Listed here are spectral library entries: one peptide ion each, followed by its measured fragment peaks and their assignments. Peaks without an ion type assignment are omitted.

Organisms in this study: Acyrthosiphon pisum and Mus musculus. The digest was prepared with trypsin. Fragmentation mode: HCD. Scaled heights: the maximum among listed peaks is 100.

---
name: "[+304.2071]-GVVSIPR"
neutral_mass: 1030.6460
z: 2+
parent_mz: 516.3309
mz: [112.0870,158.0924,175.1190,255.1453,272.1719,305.2144,362.2361,368.2297,385.2562,433.3095,461.3046,472.2905,507.3265,560.3730,571.3573,619.4107,629.3946,647.4049,670.4250,732.4936,742.4786,760.4890]
intensity: [14,13,44,77,59,9,13,5,9,7,32,10,5,38,12,5,37,100,5,14,22,26]
assignment: ["immonium R-NH3","y1-NH3","y1","y2-NH3","y2","cleaved tag","b1","y3-NH3","y3","a2","b2","y4","precursor-H2O++","b3","y5","a4","b4-H2O","b4","y6","a5","b5-H2O","b5"]
Estimated confidence: firm, 99%

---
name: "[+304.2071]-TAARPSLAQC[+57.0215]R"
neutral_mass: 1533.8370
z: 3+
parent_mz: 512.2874
mz: [112.0869,158.0924,175.1189,305.2143,318.1230,335.1499,352.7227,406.2623,416.2105,444.7642,463.2086,477.2997,485.7481,501.3071,506.2823,534.2455,536.8252,548.3372,565.2969,600.8556,647.3282,687.4110,734.3602,813.4061,814.3842,831.4139,970.4900,1041.5248,1112.5635]
intensity: [18,13,40,13,14,5,18,9,9,4,6,18,4,11,5,15,17,12,7,12,11,20,19,5,7,100,9,13,20]
assignment: ["immonium R-NH3","y1-NH3","y1","cleaved tag","y2-NH3","y2","b4++","b1","y7++","b6++","y3","b2","y8-NH3++","b7++","precursor-H2O+++","y4","b8++","b3","y10++","b9++","y5","b4-NH3","y6","y7-H2O","y7-NH3","y7","y8-NH3","y9-NH3","y10-NH3"]
Estimated confidence: firm, 99%